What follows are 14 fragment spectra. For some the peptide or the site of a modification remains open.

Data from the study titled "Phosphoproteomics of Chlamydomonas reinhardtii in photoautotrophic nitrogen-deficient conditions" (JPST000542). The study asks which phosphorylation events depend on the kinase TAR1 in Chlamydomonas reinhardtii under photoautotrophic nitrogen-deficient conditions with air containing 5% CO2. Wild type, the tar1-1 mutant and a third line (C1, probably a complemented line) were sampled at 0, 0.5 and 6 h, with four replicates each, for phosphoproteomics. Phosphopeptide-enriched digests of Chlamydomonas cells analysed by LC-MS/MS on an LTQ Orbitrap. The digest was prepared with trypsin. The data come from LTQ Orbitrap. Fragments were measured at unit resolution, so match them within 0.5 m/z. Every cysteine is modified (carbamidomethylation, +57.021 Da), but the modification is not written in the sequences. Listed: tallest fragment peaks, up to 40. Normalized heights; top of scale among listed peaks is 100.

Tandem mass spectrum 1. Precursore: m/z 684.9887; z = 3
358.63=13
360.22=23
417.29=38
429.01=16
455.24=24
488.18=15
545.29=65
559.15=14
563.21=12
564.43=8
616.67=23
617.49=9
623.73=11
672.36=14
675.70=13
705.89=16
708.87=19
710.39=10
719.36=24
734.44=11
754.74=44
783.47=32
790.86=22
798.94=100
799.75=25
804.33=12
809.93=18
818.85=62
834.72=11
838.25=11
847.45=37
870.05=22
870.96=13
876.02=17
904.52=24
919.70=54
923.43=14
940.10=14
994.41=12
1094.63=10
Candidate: ASLS[+79.9663]GLATM[+15.9949]PAGAAAAAGAGGGAR
Conf.: 40%
Next best: AS[+79.9663]LSGLATM[+15.9949]PAGAAAAAGAGGGAR [35%]; ASLSGLAT[+79.9663]M[+15.9949]PAGAAAAAGAGGGAR [15%]
Fragment assignments under the best match:
360.22	y4
417.29	y5
488.18	y6
545.29	y7
563.21	y15^2
705.89	b17-H3PO4^2
710.39	b16-H2O^2
719.36	b16^2
734.44	b18-H3PO4^2
754.74	b17^2
783.47	b18^2
809.93	b19-H2O^2
818.85	b19^2
847.45	b20^2
876.02	b21^2
904.52	b22^2
940.10	b23^2

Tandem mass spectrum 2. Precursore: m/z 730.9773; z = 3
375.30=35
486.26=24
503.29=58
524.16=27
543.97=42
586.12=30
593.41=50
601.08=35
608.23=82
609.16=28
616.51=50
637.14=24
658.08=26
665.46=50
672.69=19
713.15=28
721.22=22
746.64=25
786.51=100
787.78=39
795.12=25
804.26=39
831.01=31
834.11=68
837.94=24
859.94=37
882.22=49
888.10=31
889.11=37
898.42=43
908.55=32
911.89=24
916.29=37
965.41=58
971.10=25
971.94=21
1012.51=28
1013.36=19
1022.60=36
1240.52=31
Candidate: S[+79.9663]FLGGLFGGGGGGGGS[+79.9663]SSSTTRK
Conf.: 10%
Next best: S[+79.9663]FLGGLFGGGGGGGGSS[+79.9663]SSTTRK [10%]; S[+79.9663]FLGGLFGGGGGGGGSSSS[+79.9663]TTRK [5%]; S[+79.9663]FLGGLFGGGGGGGGSSS[+79.9663]STTRK [5%]; something else [70%]
Fragment assignments under the best match:
637.14	b6-H2O
658.08	y15-H2O^2 or y15-NH3^2
713.15	b16^2
795.12	b19-H3PO4^2
882.22	y20^2
898.42	b9-H2O
916.29	b9
1012.51	y22^2 or b11-H2O

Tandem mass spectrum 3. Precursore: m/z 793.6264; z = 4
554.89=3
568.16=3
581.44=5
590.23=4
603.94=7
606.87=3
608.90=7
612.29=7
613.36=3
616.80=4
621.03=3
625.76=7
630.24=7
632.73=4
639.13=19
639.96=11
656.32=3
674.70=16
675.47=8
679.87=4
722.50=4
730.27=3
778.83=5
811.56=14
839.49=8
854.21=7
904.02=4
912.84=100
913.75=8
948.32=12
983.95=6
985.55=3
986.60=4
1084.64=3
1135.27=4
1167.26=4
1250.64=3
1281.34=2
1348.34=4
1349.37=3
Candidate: AGS[+79.9663]ATS[+79.9663]SLDGGAAAAPARPSGPPPQVGAPLGTPK
Conf.: 25%
Next best: AGS[+79.9663]AT[+79.9663]SSLDGGAAAAPARPSGPPPQVGAPLGTPK [15%]; AGS[+79.9663]ATSS[+79.9663]LDGGAAAAPARPSGPPPQVGAPLGTPK [15%]; AGSAT[+79.9663]S[+79.9663]SLDGGAAAAPARPSGPPPQVGAPLGTPK [15%]; something else [30%]
Fragment assignments under the best match:
581.44	y12^2
612.29	y6
613.36	y6 M+1
639.13	b14^2
674.70	b15^2 or b16-H3PO4^2
839.49	y9
912.84	y19^2
948.32	y20^2 or b21-H2O^2
1135.27	b12
1250.64	b15-H3PO4
1348.34	b15
1349.37	b15 M+1

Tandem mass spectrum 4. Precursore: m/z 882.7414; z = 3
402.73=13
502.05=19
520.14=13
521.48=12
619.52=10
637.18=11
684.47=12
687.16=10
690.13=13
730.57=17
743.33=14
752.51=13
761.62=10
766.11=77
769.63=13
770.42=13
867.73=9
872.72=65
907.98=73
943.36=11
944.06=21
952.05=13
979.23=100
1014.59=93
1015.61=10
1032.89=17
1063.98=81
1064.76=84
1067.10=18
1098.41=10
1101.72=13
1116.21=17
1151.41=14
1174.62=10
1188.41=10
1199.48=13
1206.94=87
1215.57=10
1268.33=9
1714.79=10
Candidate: SFADVVAAAAAAAAAATGDRTSNS[+79.9663]GAGSK
Conf.: 30%
Next best: SFADVVAAAAAAAAAATGDRTSNSGAGS[+79.9663]K [25%]; SFADVVAAAAAAAAAATGDRTS[+79.9663]NSGAGSK [20%]; SFADVVAAAAAAAAAATGDRT[+79.9663]SNSGAGSK [10%]; something else [15%]
Fragment assignments under the best match:
502.05	b5-H2O or y17-H3PO4^3
520.14	b5
690.13	b7
730.57	y15^2
752.51	y17-H3PO4^2
766.11	y16^2
872.72	y19^2
907.98	y20^2
943.36	y21^2
979.23	y22^2
1014.59	y23^2
1063.98	y24^2
1098.41	b13-H2O
1116.21	b13
1206.94	b27^2 or y27^2

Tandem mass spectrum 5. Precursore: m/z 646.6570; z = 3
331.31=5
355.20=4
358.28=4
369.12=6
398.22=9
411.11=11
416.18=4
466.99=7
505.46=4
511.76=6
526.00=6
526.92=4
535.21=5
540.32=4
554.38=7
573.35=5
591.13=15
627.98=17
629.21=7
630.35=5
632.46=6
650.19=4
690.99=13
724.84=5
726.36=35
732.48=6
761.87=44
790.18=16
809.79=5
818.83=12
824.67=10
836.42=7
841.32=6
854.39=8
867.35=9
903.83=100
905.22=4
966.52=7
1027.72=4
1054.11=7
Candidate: TVSDS[+79.9663]ATVAAAAALAAAGGAVL
Conf.: 20%
Next best: TVSDSAT[+79.9663]VAAAAALAAAGGAVL [15%]; TVS[+79.9663]DSATVAAAAALAAAGGAVL [15%]; T[+79.9663]VSDSATVAAAAALAAAGGAVL [10%]; something else [40%]
Fragment assignments under the best match:
398.22	y5-H2O
416.18	y5
690.99	b15^2
726.36	b16^2
761.87	b17^2
790.18	b18^2
809.79	b19-H2O^2
818.83	b19^2
841.32	b8
854.39	b20^2
903.83	b21^2

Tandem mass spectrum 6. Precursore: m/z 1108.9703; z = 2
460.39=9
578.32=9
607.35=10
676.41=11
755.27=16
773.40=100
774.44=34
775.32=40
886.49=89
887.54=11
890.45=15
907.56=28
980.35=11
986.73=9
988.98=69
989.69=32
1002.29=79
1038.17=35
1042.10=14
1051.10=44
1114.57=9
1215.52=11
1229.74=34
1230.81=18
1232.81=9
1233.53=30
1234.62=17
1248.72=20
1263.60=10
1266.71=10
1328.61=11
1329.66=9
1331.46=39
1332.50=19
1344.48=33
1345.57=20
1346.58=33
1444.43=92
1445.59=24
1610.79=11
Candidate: [-17.0265]-QTS[+79.9663]RAS[+79.9663]VDDEVLPTDEIAK
Conf.: 50%
Next best: [-17.0265]-QT[+79.9663]SRAS[+79.9663]VDDEVLPTDEIAK [25%]; [-17.0265]-QT[+79.9663]S[+79.9663]RASVDDEVLPTDEIAK [20%]
Fragment assignments under the best match:
460.39	y4
607.35	b5
676.41	y6
755.27	y7-H2O
773.40	y7
774.44	y7 M+1
775.32	b7-H3PO4
886.49	y8
887.54	y8 M+1
890.45	b8-H3PO4
1114.57	y10
1229.74	y11
1230.81	y11 M+1
1233.53	b11-H3PO4
1234.62	b11-H3PO4 M+1
1331.46	b11
1332.50	b11 M+1
1344.48	y12
1345.57	y12 M+1
1346.58	b12-H3PO4
1444.43	b12
1445.59	b12 M+1
1610.79	y14

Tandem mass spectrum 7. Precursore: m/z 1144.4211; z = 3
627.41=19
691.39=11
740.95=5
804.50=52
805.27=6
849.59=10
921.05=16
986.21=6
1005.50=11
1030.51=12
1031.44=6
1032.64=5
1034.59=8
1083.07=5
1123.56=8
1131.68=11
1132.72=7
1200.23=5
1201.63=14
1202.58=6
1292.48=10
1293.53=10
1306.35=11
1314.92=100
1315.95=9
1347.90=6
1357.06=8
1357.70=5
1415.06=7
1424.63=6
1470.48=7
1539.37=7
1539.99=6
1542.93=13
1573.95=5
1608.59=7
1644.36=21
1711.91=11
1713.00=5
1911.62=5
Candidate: RM[+15.9949]GTNDLPETTDDEEGDDDDDDDEDEEEAK
Conf.: 90%
Precursor error: +0.6 ppm | Matched intensity: 58%
Fragment assignments:
691.39	b6
804.50	b7
849.59	y7
921.05	y16^2
1030.51	b9
1031.44	b9 M+1
1131.68	b10
1132.72	b10 M+1
1201.63	y21^2
1314.92	y23^2
1424.63	y12
1542.93	b27^2
1573.95	b14-H2O
1711.91	y15
1713.00	y15 M+1

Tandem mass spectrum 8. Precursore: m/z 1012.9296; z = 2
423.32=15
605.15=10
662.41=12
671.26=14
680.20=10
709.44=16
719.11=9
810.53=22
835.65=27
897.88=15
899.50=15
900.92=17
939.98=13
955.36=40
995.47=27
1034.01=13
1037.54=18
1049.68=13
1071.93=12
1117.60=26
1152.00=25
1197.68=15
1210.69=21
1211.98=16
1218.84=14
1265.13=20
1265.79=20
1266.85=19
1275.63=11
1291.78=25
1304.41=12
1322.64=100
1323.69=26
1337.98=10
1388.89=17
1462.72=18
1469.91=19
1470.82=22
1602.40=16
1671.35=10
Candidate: GMS[+79.9663]SLFGGGGGGGLTGNDTFR
Conf.: 65%
Next best: GMSS[+79.9663]LFGGGGGGGLTGNDTFR [35%]
Fragment assignments under the best match:
423.32	y3
605.15	y13^2 or b6-H3PO4
662.41	b7-H3PO4
709.44	y6
810.53	y7
835.65	y18^2
1037.54	y10
1117.60	b14-H3PO4
1197.68	b14-H2O
1218.84	b15-H3PO4
1265.79	y14
1266.85	y14 M+1
1275.63	b16-H3PO4
1322.64	y15
1323.69	y15 M+1
1469.91	y16
1470.82	b17-NH3

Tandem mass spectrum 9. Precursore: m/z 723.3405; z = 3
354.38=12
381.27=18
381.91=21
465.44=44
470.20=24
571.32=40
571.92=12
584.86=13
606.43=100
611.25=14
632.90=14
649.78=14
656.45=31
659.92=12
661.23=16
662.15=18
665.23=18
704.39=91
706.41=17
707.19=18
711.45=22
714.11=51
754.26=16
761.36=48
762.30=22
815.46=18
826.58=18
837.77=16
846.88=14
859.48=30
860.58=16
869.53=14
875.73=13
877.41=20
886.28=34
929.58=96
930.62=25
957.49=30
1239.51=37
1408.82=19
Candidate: SLTM[+15.9949]AS[+79.9663]GAAAPGGAPAPPPPPEK
Conf.: 45%
Next best: S[+79.9663]LTM[+15.9949]ASGAAAPGGAPAPPPPPEK [30%]; SLT[+79.9663]M[+15.9949]ASGAAAPGGAPAPPPPPEK [15%]
Fragment assignments under the best match:
381.27	y7^2
465.44	y9^2
470.20	y4
571.32	b14-H3PO4^2
584.86	b13^2
606.43	y13^2
611.25	b14-H2O^2
632.90	y14-H2O^2
659.92	b15-H2O^2
704.39	b16^2
761.36	y7
762.30	y7 M+1
815.46	y8-NH3 or b8
859.48	b10-H3PO4
886.28	b9
929.58	y9
930.62	y9 M+1
957.49	b10
1239.51	b14

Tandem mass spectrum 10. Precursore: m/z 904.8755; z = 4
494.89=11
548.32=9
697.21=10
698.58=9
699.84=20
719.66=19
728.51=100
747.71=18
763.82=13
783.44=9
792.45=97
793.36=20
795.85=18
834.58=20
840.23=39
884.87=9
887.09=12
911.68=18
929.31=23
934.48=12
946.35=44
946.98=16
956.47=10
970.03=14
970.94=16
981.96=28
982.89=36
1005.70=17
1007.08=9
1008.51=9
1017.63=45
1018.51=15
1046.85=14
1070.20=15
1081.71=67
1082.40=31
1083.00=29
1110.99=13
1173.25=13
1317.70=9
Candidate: QTS[+79.9663]PAPGSADAAAAAFLAAAAAAGAGPQDEDDM[+15.9949]DM[+15.9949]DR
Conf.: 70%
Next best: QTSPAPGS[+79.9663]ADAAAAAFLAAAAAAGAGPQDEDDM[+15.9949]DM[+15.9949]DR [10%]; QT[+79.9663]SPAPGSADAAAAAFLAAAAAAGAGPQDEDDM[+15.9949]DM[+15.9949]DR [10%]
Fragment assignments under the best match:
699.84	y11^2
728.51	y12^2
763.82	y13^2
792.45	y14^2
840.23	b18^2
929.31	y7
934.48	y18^2
946.35	b21^2
970.03	y19^2
981.96	b22^2
1005.70	y20^2
1008.51	b23-H2O^2
1017.63	b23^2
1081.71	b25^2
1173.25	y9

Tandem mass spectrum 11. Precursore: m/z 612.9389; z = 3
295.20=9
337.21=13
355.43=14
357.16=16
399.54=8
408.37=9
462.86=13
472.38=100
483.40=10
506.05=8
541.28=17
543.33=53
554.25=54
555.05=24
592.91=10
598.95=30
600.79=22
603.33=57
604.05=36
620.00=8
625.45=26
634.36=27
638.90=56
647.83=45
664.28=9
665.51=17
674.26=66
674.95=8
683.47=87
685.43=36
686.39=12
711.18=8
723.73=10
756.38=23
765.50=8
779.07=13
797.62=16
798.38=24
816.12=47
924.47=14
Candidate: SRS[+79.9663]CSASPPAAAAAPAER
Conf.: 35%
Next best: S[+79.9663]RSCSASPPAAAAAPAER [25%]; SRSCS[+79.9663]ASPPAAAAAPAER [25%]; SRSCSAS[+79.9663]PPAAAAAPAER [15%]
Fragment assignments under the best match:
357.16	y3-H2O
408.37	b8-H3PO4^2
462.86	y10^2
472.38	y4
506.05	b9^2
541.28	b10^2
543.33	y5
598.95	b13-H3PO4^2
603.33	b12-H2O^2
638.90	b13-H2O^2
647.83	b13^2
674.26	b14-H2O^2
683.47	b14^2
685.43	y7
686.39	y7 M+1
711.18	b6-H2O
756.38	y8
797.62	y16^2
924.47	y10

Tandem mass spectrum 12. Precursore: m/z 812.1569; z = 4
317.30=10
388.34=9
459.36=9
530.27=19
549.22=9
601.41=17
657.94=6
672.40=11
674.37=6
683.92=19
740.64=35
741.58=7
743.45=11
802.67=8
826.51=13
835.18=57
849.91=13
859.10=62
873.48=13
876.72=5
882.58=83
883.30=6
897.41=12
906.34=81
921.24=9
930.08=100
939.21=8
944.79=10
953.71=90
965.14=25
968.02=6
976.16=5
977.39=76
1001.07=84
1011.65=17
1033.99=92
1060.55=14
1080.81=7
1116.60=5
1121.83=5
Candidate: SVS[+79.9663]PPAAGADPAAAAAQQQHAAAVAAAAAAAAAAAVK
Conf.: 65%
Next best: S[+79.9663]VSPPAAGADPAAAAAQQQHAAAVAAAAAAAAAAAVK [25%]
Fragment assignments under the best match:
317.30	y3
388.34	y4
459.36	y5
530.27	y6
601.41	y7
657.94	b15^2
672.40	y8
743.45	y9
953.71	b20^2
965.14	y34^3
976.16	b22-H3PO4^2
1011.65	b23-H3PO4^2
1060.55	b23^2

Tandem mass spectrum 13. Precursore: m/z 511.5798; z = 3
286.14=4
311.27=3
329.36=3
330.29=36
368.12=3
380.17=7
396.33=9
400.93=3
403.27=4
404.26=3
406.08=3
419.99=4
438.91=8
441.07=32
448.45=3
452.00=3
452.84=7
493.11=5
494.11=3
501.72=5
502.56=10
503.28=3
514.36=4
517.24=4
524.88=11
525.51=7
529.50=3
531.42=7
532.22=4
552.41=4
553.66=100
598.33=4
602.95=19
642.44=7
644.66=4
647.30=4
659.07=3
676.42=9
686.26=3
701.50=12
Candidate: SSAADRGGGGGGGGGTRR
Conf.: 30%
Next best: something else [70%]
Fragment assignments: none

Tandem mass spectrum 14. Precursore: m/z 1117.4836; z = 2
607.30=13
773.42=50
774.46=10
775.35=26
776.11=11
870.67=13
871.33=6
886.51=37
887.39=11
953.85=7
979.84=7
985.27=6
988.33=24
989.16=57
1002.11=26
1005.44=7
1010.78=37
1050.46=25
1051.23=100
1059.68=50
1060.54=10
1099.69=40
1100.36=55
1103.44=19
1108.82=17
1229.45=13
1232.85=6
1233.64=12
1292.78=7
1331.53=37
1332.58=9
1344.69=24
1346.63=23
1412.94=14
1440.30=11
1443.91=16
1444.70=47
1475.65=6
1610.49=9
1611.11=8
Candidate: QTS[+79.9663]RAS[+79.9663]VDDEVLPTDEIAK
Conf.: 55%
Next best: QT[+79.9663]S[+79.9663]RASVDDEVLPTDEIAK [20%]; QT[+79.9663]SRAS[+79.9663]VDDEVLPTDEIAK [20%]
Fragment assignments under the best match:
607.30	b5-NH3
773.42	y7
774.46	y7 M+1
870.67	y16-H3PO4^2
886.51	y8
887.39	y8 M+1
953.85	y17-H3PO4^2
988.33	b8-NH3
1005.44	b8
1103.44	b9-NH3
1108.82	parent-H2O^2
1344.69	y12
1443.91	y13